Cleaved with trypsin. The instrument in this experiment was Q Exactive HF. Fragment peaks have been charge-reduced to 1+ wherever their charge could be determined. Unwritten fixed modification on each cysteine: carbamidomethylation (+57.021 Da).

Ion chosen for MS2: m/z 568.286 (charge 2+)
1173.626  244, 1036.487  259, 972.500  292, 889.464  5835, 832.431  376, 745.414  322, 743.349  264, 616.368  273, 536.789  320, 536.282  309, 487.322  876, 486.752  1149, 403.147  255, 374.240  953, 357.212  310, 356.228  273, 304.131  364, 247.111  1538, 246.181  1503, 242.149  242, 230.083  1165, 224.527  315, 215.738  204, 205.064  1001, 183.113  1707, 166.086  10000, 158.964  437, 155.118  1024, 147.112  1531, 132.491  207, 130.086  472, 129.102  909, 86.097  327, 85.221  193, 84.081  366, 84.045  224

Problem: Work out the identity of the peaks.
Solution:
147.112 y(1)
246.181 y(2)
374.240 y(3)
487.322 y(4)
616.368 y(5)
745.414 y(6)
832.431 y(7)
889.464 y(8)
1036.487 y(9)
247.111 b(2)
304.131 b(3)
129.102 y(1)-H2O
130.086 y(1)-NH3
356.228 y(3)-H2O
357.212 y(3)-NH3
972.500 y(9)-CH4SO
183.113 b(2)-CH4SO
205.064 int. M[Oxidation]G
242.149 int. LQ
403.147 int. GSEE
84.045 Imm-E-H2O
84.081 Imm-K-NH3
86.097 Imm-L/I

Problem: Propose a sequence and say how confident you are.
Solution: VM[Oxidation]GSEELQVK
Est. probability: 99%
Competing matches: none close

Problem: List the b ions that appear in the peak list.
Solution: b2 and b3.

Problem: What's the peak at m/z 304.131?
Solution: m/z 304.131 corresponds to b(3), i.e. the first 3 residues (VMG), charge 1+.

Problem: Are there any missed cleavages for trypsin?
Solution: None.